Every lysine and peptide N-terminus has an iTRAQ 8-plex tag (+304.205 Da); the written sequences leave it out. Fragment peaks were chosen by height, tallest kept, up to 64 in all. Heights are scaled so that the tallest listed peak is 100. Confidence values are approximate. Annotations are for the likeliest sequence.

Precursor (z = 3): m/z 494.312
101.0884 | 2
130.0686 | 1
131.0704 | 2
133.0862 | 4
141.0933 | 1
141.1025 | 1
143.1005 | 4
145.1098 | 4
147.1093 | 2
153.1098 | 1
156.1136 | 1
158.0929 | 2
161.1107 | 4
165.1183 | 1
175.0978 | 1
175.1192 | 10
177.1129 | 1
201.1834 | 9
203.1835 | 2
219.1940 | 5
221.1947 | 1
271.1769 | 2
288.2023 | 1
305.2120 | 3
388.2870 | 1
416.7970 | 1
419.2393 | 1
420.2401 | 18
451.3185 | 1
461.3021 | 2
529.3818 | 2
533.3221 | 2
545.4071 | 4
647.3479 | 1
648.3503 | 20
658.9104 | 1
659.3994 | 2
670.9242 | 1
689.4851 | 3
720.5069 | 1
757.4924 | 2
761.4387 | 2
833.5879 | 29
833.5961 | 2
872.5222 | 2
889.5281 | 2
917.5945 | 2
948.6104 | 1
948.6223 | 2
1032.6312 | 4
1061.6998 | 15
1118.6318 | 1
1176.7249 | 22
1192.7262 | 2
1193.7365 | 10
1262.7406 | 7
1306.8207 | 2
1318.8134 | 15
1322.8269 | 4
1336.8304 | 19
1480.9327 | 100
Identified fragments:
158.0929  y1-17
175.1192  y1
271.1769  y2-17
288.2023  y2
305.2120  cleaved tag
420.2401  b1
533.3221  b2
648.3503  b3
720.5069  y3
761.4387  b4
833.5879  y4
948.6104  y5
1061.6998  y6
1193.7365  b5
1306.8207  b6
1480.9327  p
Possible identities:
- DIDIKIR (prob. 99%)
Modified residues: only the fixed ones | Formula: C52[13C]14H117N17[15N]2O18 | Calculated mass: 1479.9234 Da | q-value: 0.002 | Source protein: Fibrinogen alpha chain (FGA, P02671) | Protein positions: 172-178 | Organism: Homo sapiens | Observed mass: 1479.914 Da | Specificity: one end was not made by the enzyme

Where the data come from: The specimen is from Homo sapiens. Enzymatic digestion was performed using trypsin. The experiment used Q Exactive as its mass spectrometer. These are deconvoluted peaks, so an ion of higher charge, the precursor included, can appear at its 1+ m/z.